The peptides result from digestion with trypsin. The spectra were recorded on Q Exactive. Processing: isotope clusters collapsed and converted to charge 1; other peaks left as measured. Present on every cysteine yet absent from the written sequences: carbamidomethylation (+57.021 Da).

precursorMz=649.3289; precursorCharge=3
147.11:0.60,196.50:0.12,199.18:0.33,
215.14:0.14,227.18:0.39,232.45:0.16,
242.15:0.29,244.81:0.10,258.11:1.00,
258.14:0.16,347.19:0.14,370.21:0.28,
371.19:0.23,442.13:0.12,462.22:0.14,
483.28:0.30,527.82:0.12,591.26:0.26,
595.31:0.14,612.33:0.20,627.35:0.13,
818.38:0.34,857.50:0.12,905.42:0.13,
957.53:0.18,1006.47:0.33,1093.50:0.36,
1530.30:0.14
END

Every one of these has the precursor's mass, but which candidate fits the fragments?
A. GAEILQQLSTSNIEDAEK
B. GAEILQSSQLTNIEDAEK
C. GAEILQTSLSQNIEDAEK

Candidate A, GAEILQQLSTSNIEDAEK.

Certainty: very high
Peaks accounted for: 147.11 y1, 347.19 y3, 462.22 y4, 591.26 y5, 818.38 y7, 905.42 y8, 1006.47 y9, 1093.50 y10, 258.11 b3, 371.19 b4, 612.33 b6, 258.14 y2-H2O, 595.31 b6-NH3, 199.18 int IL-CO, 227.18 int IL, 242.15 int LQ, 370.21 int LQQ